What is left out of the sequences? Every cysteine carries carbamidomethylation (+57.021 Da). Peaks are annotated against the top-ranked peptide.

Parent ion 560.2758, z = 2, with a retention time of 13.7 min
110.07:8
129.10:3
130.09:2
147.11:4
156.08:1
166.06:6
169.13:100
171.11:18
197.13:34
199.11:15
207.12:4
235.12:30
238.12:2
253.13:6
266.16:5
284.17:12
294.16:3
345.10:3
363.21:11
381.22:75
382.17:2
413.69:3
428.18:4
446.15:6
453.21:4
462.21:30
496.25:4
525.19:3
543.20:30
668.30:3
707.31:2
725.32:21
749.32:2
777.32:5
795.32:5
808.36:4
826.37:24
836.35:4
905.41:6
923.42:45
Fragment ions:
110.07: H immonium
129.10: y1-H2O
130.09: y1-NH3
147.11: y1
169.13: a2
171.11: PT-CO internal
197.13: b2
199.11: PT internal
207.12: PH-CO internal
235.12: PH internal
266.16: y2-H2O
284.17: y2
345.10: GGDD internal
363.21: y3-H2O
381.22: y3
413.69: y8++
453.21: y9-H2O++
462.21: y9++
496.25: y4
543.20: PTGGDD internal
668.30: y6
707.31: y7-H2O
725.32: y7
808.36: y8-H2O
826.37: y8
905.41: y9-H2O
923.42: y9
Putative peptide: PVPTGGDDPHK [99%]
Theoretical neutral mass: 1118.5356 Da; Precursor mass error: +1.3 ppm; Explained intensity: 91%; Backbone bonds with an ion: 8 of 10; Peptide ends: one end was not made by the enzyme; Stretches of unproven order: P1-V2, G6-D7

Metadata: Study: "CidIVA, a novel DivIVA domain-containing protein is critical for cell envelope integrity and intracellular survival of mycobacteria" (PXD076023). Protein digestion was performed with trypsin. MS/MS on orbitrap, fragmentation by HCD.